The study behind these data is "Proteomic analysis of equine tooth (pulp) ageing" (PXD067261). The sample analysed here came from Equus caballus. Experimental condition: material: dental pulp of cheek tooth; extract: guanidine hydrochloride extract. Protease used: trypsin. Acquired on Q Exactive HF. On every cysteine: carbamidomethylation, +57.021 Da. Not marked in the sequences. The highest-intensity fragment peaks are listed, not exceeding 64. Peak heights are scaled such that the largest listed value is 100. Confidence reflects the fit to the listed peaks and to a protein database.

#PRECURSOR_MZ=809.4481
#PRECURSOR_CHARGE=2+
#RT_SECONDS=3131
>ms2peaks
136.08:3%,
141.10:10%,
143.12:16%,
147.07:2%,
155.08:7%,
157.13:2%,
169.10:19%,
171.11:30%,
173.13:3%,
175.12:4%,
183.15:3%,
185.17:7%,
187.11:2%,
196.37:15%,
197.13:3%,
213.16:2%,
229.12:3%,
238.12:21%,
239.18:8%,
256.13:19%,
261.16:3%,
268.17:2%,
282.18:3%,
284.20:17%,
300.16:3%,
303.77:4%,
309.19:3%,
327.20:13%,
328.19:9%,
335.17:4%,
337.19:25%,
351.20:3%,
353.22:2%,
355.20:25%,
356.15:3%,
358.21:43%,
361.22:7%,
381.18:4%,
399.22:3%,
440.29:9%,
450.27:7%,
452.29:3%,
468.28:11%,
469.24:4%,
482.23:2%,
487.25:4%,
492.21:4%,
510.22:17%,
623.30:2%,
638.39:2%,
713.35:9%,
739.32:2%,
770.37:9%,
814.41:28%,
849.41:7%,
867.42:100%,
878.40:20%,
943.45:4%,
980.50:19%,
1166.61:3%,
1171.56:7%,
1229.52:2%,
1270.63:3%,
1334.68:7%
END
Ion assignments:
261.16	y3
358.21	y4
487.25	y5
713.35	y7
770.37	y8
867.42	y9
980.50	y10
1166.61	y12
171.11	b2
284.20	b3
452.29	b5
638.39	b7
187.11	y2-NH3
469.24	y5-H2O
849.41	y9-H2O
143.12	a2
141.10	int(PA-CO)
155.08	int(PG)
169.10	int(PA)
185.17	int(VL-CO)
213.16	int(VL)
238.12	int(PAS-H2O)
256.13	int(PAS)
268.17	int(LPG)
282.18	int(AIP)
353.22	int(AIPA)
355.20	int(PASV)
356.15	int(PEE)
381.18	int(PGPE)
468.28	int(PASVL)
510.22	int(PGPEE)
ID: VAIPASVLPGPEEPGGK - 0.99
PTMs: none | Precursor mass error: +2.6 ppm | Backbone bonds with an ion: 10 of 16 | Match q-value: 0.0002 | Species: Equus caballus